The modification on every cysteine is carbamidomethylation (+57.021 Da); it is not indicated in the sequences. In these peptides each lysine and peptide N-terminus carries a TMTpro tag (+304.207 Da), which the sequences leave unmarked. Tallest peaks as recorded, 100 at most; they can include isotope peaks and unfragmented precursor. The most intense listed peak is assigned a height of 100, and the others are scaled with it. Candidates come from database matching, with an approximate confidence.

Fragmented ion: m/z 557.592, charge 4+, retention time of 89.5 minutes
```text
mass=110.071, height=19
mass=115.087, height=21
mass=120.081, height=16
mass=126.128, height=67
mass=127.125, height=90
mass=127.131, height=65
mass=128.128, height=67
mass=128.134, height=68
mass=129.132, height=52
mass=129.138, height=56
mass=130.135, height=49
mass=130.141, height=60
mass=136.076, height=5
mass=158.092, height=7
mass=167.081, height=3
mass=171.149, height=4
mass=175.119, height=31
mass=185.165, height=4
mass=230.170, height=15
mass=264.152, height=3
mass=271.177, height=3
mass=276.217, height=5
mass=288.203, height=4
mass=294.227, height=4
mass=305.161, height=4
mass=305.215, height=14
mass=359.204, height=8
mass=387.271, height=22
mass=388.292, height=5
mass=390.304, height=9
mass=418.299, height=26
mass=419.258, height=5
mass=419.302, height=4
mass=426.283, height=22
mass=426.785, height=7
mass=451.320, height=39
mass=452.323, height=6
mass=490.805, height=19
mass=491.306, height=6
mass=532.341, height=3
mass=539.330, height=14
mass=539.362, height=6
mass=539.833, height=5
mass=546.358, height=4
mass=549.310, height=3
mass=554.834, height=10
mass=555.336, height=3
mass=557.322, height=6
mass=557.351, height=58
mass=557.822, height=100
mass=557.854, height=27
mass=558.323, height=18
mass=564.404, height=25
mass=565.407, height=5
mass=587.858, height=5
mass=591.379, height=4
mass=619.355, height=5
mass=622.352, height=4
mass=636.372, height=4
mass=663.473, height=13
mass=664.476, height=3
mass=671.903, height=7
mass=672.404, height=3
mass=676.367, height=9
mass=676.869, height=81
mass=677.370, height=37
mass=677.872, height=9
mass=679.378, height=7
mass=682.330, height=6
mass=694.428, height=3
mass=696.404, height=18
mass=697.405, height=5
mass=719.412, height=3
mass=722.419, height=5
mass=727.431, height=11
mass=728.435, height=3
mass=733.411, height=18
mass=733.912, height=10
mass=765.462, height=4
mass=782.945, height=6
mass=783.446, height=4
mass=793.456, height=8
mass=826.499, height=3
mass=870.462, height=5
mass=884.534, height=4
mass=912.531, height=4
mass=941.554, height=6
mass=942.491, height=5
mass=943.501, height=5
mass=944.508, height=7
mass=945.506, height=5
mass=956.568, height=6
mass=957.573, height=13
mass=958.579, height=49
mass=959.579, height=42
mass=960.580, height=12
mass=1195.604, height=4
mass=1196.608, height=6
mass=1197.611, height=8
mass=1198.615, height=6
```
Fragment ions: 451.320 y(1), 564.404 y(2), 663.473 y(3), 419.258 b(1), 426.283 b(2)++, 490.805 b(3)++, 554.834 b(4)++, 619.355 b(5)++, 676.869 b(6)++, 733.411 b(7)++, 782.945 b(8)++, 305.215 intact tag, 126.128 tag reporter, 127.125 tag reporter, 127.131 tag reporter, 128.128 tag reporter, 128.134 tag reporter, 129.132 tag reporter, 129.138 tag reporter, 130.135 tag reporter, 130.141 tag reporter, 426.785 b(2)++ 13C, 452.323 y(1) 13C, 491.306 b(3)++ 13C, 555.336 b(4)++ 13C, 565.407 y(2) 13C, 664.476 y(3) 13C, 677.370 b(6)++ 13C, 677.872 b(6)++ 13C2, 733.912 b(7)++ 13C, 783.446 b(8)++ 13C
Call: NKEQEDIVVLK
Conf.: very high, 99%
PTMs: only the fixed ones; Formula: C81[13C]21H174N18[15N]6O29; Explained intensity: 55%; Bond coverage: 10 of 10; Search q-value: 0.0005; Neutral mass: 2226.339 Da

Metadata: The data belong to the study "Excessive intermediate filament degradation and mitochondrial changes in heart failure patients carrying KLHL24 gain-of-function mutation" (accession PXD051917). The biological material was derived from Homo sapiens. Digested with trypsin. Measured on Orbitrap Exploris 480 (HCD).